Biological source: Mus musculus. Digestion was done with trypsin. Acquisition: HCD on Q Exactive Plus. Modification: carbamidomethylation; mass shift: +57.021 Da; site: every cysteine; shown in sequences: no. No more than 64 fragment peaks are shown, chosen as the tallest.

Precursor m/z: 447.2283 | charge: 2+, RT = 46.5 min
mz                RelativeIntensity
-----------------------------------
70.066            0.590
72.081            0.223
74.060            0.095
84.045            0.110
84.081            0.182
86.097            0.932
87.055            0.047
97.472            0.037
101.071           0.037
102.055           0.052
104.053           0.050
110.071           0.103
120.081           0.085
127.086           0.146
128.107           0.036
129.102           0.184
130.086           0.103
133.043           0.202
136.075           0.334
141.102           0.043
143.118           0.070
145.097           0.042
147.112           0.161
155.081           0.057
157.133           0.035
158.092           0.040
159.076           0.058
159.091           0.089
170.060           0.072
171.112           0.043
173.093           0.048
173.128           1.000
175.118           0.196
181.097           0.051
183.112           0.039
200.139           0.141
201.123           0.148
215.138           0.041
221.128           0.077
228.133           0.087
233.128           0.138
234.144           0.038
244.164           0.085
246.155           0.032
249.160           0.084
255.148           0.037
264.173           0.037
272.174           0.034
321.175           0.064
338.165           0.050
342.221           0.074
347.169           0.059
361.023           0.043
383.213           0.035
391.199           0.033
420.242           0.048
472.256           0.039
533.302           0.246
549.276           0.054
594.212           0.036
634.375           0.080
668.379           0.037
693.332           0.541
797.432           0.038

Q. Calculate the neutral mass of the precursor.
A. 892.442 Da, i.e. (m/z − 1.00728) × 2.

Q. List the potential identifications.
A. SICSSLAR, 90%

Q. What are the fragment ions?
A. Imm-L/I 86.097, Imm-C(cam) 133.043, y(1)-NH3 158.092, a(2) 173.128, y(1) 175.118, b(2)-H2O 183.112, b(2) 201.123, y(2) 246.155, y(6)-H2O(2+) 338.165, y(6)(2+) 347.169, y(5) 533.302, y(6) 693.332

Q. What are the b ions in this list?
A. b2.

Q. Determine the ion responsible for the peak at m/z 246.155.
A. The m/z 246.155 peak is y(2), meaning the last 2 residues (AR), charge 1+.